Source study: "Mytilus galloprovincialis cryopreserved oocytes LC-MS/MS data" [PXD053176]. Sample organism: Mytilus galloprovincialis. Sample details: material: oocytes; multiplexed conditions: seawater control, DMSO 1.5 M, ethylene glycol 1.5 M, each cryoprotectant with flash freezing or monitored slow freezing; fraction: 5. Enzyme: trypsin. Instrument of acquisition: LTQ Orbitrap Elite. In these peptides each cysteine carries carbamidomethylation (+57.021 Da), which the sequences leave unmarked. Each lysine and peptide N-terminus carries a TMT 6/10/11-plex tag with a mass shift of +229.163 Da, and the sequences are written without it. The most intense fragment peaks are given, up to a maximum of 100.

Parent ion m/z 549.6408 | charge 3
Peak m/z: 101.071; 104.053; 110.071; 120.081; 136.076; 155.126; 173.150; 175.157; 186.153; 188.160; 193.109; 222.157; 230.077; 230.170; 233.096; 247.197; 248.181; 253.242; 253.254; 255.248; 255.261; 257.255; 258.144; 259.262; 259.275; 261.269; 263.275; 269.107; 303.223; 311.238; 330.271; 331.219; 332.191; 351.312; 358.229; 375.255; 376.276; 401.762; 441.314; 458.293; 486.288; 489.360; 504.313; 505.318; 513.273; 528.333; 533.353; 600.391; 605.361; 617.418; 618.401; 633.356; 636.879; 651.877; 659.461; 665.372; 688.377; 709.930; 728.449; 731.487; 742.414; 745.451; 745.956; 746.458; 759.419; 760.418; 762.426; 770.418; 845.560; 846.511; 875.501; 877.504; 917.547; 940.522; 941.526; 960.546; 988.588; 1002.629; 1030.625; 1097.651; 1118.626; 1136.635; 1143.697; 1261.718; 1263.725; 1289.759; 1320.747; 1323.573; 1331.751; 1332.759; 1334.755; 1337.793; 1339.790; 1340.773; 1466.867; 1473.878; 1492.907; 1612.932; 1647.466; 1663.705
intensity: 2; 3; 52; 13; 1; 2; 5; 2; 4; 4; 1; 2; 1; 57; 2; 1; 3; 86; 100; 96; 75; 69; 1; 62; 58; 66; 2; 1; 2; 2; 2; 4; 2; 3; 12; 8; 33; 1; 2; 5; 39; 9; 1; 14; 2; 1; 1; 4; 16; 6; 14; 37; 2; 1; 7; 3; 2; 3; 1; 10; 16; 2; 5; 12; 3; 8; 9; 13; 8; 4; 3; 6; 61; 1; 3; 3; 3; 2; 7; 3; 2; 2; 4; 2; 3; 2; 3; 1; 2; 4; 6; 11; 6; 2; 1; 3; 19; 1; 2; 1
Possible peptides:
  QQFHMEQIK [confident]
Modified residues: only the fixed ones; Precursor mass error: -0.6 ppm; Explained intensity: 25%; Neutral mass: 1645.901 Da; Order not fixed by the main ion series: none
Annotated peaks:
Q immonium: 101.071
M immonium: 104.053
H immonium: 110.071
F immonium: 120.081
whole tag: 230.170
b1: 358.229
y1: 376.276
a2: 458.293
b2: 486.288
y2: 489.360
y3-NH3: 600.391
a3: 605.361
y3: 617.418
b3: 633.356
y4-H2O: 728.449
y4: 746.458
b4: 770.418
y5: 877.504